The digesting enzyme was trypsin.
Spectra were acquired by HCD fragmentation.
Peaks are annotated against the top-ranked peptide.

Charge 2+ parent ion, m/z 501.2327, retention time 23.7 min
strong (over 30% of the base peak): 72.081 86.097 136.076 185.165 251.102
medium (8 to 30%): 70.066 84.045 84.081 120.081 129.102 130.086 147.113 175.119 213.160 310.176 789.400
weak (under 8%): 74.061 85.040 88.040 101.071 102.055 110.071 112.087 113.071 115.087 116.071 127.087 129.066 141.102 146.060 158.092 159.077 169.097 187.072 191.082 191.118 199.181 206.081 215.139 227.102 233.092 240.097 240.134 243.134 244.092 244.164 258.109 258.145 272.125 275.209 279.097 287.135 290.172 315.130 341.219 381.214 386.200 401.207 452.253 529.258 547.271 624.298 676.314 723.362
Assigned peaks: 72.081 -> Imm-V | 251.102 -> a2+ | 136.076 -> Imm-Y | 129.102 -> y1-H2O+ | 84.081 -> Imm-K-NH3 | 147.113 -> y1+ | 310.176 -> y2+ | 130.086 -> y1-NH3+ | 624.298 -> y6+ | 258.109 -> int(DAA) | 244.092 -> int(GDA) | 315.130 -> int(GDAA) | 279.097 -> b2+ | 272.125 -> int(VGD) | 88.040 -> a1+ | 723.362 -> y7+ | 452.253 -> y4+ | 381.214 -> y3+
What it could be:
1. DYVGDAAYK	almost certain
Calculated monoisotopic mass: 1000.4502 Da
Mass error: +0.7 ppm
Bonds covered: 6 of 8
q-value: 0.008
Precursor neutral mass: 1000.451 Da
Order not shown by the fragments: D1-Y2, G4-D5